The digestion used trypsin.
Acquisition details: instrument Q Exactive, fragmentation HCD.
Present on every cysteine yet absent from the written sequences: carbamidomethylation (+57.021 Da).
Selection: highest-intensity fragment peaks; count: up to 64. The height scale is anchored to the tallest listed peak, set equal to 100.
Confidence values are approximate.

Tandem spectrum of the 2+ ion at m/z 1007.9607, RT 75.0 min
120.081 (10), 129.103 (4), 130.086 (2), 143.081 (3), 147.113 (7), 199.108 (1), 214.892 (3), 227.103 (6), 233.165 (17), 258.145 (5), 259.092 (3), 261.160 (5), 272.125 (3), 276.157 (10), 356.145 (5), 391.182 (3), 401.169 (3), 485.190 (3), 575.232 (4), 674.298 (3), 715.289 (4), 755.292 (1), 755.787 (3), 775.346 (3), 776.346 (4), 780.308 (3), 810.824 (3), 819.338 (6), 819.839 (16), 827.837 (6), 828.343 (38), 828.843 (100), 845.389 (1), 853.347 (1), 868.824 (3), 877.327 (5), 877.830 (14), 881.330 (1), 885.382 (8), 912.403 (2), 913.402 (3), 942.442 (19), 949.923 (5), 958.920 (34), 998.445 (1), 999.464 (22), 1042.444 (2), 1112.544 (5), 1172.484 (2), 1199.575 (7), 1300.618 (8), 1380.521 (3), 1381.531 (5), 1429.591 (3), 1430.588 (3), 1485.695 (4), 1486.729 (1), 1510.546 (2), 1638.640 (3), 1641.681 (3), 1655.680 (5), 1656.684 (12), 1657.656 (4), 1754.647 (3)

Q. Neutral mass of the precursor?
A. 2013.907 Da, obtained as 2 × (m/z − 1.00728).

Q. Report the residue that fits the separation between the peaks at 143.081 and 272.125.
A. The separation is 129.044, consistent with glutamate (E) at residue mass 129.043.

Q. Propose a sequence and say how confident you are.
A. AAEQ[Deamidated]EGQTSLGPPEEDEVK [probable] or AAEQ[Deamidated]EGQTSLGPPEEDVEK [outside chance]

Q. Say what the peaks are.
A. y(1)-H2O 129.103, y(1)-NH3 130.086, b(2) 143.081, y(1) 147.113, b(3) 272.125, b(4) 401.169, b(7) 715.289, y(7) 845.389, y(8) 942.442, b(10)-H2O 998.445, y(9) 999.464, y(10) 1112.544, y(11) 1199.575, y(12) 1300.618, y(14) 1485.695

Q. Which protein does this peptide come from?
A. ATP-dependent RNA helicase (DDX18, A0A8V0ZNU6, Gallus gallus), residues 35 to 53.

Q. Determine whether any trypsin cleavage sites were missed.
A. Zero missed sites.

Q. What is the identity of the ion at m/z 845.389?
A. m/z 845.389 corresponds to y(7), i.e. the last 7 residues (PEEDEVK), charge 1+.

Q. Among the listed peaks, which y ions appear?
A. y1, y7, y8, y9, y10, y11, y12 and y14.